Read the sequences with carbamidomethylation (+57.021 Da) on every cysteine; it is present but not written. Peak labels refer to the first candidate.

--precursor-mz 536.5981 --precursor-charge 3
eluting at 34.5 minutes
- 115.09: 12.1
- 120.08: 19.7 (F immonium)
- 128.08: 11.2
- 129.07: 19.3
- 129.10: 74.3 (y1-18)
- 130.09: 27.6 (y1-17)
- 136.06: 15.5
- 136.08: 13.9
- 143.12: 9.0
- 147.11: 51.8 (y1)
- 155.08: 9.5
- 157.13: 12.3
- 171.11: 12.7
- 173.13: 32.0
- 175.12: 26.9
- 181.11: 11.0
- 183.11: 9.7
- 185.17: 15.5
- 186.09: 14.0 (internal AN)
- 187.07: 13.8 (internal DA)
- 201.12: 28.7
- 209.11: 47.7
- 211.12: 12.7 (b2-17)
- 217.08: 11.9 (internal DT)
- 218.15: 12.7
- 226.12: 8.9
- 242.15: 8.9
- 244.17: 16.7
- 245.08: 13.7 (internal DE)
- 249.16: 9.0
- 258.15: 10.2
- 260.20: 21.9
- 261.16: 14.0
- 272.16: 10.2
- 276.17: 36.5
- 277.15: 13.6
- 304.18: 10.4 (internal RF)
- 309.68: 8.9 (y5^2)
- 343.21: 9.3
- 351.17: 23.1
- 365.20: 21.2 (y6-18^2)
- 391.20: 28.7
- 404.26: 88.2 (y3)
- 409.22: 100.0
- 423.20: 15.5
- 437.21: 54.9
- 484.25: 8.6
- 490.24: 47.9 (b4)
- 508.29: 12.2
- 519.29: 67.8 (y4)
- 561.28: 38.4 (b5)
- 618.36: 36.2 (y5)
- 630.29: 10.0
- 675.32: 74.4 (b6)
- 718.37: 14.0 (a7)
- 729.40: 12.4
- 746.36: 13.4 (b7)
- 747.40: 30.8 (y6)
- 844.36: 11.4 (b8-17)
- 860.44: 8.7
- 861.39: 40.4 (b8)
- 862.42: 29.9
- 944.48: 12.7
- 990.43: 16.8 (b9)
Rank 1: ARFDANADEVDTRK, probability 99%
Chemical formula: C66H106N22O25
Theoretical neutral mass: 1606.7699 Da
Precursor mass error: +1.6 ppm
Bonds covered: 9 of 13
Taxon: Caenorhabditis elegans
Precursor neutral mass: 1606.772 Da
Stretches of unproven order: A1-D4, T12-R13

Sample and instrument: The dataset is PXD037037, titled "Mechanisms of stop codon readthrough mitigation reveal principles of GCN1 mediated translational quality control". Organisms in this study: Caenorhabditis elegans and Homo sapiens. Digested with trypsin. For these measurements the instrument was Q Exactive HF and fragmentation was done by HCD.